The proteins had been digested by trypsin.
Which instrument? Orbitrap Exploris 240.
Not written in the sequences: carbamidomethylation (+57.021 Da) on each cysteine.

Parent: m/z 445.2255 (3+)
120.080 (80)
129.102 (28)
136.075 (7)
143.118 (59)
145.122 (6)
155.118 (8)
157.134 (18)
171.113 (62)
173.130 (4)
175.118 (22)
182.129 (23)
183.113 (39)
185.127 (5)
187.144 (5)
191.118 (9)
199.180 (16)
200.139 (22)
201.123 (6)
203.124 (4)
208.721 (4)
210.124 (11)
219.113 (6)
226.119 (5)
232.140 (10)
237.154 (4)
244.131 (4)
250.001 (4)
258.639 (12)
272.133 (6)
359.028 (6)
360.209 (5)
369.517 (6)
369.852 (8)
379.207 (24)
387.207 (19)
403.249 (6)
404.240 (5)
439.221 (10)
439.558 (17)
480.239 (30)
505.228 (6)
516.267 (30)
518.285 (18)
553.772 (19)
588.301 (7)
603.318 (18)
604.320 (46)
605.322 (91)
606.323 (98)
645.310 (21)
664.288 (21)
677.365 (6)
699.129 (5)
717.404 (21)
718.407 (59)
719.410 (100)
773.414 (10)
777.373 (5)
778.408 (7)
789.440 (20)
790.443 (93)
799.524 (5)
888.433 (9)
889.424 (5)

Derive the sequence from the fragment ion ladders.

The neutral mass of the precursor (m/z 445.2255, 3+) is 1332.655 Da.

Beginning at water plus a proton (19.018), read the y ions from the C-terminus:
y1 175.118: +156.100 = R
y2 232.140: +57.022 = G
y3 379.207: +147.067 = F
y4 516.267: +137.060 = H
y5 645.310: +129.043 = E
y6 773.414: +128.104 = K
y7 888.433: +115.019 = D
Spacing between the final y ion and MH+: 445.23 = residues not identified by this step

So far the sequence reads <445.23>DKEHFGR, with masses in place of the unread parts.

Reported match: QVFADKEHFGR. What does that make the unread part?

445.23 = QVFA (calculated 445.233)
Total: 1332.657 Da calculated, 1332.655 Da from the precursor.

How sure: confident, 99%
Peaks accounted for:
  120.080 Imm-F
  175.118 y1
  200.139 a2
  210.124 b2-H2O
  232.140 y2
  258.639 y4++
  369.517 y9+++
  369.852 y9+++ 13C
  379.207 y3
  387.207 y6++
  439.221 p-H2O+++
  439.558 p-NH3+++
  480.239 y8++
  516.267 y4
  553.772 y9++
  645.310 y5
  773.414 y6
  888.433 y7